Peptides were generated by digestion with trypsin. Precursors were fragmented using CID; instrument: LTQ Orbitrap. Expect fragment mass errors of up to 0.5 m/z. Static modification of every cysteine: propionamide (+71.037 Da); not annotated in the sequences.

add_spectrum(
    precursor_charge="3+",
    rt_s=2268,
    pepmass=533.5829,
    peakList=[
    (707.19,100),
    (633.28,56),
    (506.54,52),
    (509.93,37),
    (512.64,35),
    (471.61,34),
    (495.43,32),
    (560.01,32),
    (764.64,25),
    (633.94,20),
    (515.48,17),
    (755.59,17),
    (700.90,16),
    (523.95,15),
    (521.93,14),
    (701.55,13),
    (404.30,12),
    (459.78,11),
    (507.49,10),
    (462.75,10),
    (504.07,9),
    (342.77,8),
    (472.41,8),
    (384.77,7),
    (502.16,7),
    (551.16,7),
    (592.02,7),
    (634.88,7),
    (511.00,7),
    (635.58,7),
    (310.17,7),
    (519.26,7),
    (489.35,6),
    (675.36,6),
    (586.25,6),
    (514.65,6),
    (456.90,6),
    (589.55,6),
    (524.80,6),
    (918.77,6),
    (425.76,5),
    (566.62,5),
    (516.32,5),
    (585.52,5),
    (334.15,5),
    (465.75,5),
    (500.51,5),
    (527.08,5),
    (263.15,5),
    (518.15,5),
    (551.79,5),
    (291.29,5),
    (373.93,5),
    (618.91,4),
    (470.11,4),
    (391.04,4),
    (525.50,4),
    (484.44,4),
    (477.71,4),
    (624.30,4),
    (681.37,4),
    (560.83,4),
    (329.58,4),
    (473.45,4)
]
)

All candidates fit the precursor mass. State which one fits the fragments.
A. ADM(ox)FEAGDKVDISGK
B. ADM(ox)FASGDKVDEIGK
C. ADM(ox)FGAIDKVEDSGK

The answer is A. The b and y ions that match come to 14 for A, 10 for B and 8 for C.

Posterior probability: 0.99
Fragment annotation: 291.29 [y3 +SGK] | 404.30 [y4 +I] | 519.26 [y5 +D] | 459.78 [y9^2] | 495.43 [y10^2 +A] | 560.01 [y11^2 +E] | 633.28 [y12^2 +F] | 707.19 [y13^2 +M(ox)] | 471.61 [y13^3] | 764.64 [y14^2 +D] | 509.93 [y14^3] | 334.15 [b3 +ADM(ox)] | 681.37 [b6 +FEA] | 755.59 [y14-18^2]